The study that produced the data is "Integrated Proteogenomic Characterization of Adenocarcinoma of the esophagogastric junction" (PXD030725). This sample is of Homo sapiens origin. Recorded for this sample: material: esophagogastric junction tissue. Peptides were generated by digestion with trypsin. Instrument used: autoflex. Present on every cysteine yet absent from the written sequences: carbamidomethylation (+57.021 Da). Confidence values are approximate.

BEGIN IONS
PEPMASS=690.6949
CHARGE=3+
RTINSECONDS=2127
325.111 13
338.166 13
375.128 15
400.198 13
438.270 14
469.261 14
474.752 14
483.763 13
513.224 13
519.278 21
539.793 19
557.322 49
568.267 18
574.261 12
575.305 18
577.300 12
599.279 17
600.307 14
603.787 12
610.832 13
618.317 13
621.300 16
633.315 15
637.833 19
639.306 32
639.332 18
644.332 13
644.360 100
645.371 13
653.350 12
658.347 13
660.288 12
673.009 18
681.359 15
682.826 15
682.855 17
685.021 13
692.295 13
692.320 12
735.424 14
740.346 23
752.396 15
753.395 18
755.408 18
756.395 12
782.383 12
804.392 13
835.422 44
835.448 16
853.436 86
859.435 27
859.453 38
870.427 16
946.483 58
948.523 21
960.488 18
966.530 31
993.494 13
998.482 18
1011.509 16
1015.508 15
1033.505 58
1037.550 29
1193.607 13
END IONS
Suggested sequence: LTESHLATLASSSQSPEAIK
Probability: 99%
Mods: none
Formula: C88H148N24O33
Calculated monoisotopic mass: 2069.0641 Da
Matched intensity: 51%
Cleavages seen: 11 of 19
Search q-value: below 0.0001
Source protein: Dual E2 ubiquitin-conjugating enzyme/E3 ubiquitin-protein ligase BIRC6 (BIRC6, Q9NR09)
Location: 3605-3624
Protein's organism: Homo sapiens
Measured neutral mass: 2069.063 Da
Residues whose order the peaks leave open: L1-H5, S13-Q14, P16-E17, A18-K20
What each peak is:
- 483.76: b9²⁺
- 519.28: b10²⁺
- 557.32: y5
- 568.27: b5
- 600.31: y12-H2O²⁺
- 644.36: y6
- 681.36: b6
- 685.02: parent-NH3³⁺
- 752.40: b7
- 755.41: y7-NH3
- 835.42: b8-H2O
- 853.44: b8
- 859.45: y8
- 870.43: b17²⁺
- 946.48: y9
- 948.52: b9-H2O
- 966.53: b9
- 1015.51: y10-H2O
- 1033.51: y10
- 1037.55: b10
- 1193.61: b12-H2O